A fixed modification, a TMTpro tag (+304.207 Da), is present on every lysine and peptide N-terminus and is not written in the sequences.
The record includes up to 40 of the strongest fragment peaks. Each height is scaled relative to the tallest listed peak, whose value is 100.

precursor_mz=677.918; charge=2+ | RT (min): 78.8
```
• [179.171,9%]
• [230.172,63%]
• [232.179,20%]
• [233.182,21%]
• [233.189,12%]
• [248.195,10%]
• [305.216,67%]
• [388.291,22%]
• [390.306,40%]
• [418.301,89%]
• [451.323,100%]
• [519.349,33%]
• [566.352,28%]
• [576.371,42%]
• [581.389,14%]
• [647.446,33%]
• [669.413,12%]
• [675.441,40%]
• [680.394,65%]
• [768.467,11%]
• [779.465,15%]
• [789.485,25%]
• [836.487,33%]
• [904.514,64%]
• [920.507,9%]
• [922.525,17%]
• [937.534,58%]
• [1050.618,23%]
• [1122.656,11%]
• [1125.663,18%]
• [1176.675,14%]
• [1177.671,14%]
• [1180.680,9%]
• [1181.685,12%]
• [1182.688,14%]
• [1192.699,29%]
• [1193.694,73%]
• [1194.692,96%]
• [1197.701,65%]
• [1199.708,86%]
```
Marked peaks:
- y1 +K, 451.323
- y2 +D, 566.352
- y3 +N, 680.394
- y4 +V, 779.465
- y5 +G, 836.487
- y6 +T, 937.534
- b1 +L, 418.301
- b2 +T, 519.349
- b3 +G, 576.371
- b4 +V, 675.441
- b5 +N, 789.485
- b6 +D, 904.514
- y6-NH3, 920.507
- a1, 390.306
- a4, 647.446
- cleaved tag, 305.216
Peptide: LTGVNDK (confidence 99%)
Chemical formula: C47[13C]14H105N11[15N]4O18; Theoretical neutral mass: 1353.8113 Da; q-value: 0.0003; Taxon: Mus musculus; Neutral mass: 1353.821 Da; Order taken from the database: none

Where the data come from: The specimen is from Mus musculus. Sample details: run type: fraction series; material: hippocampus; fraction: 1. The proteins had been digested by trypsin. Recorded with HCD fragmentation (instrument: Orbitrap Exploris 480).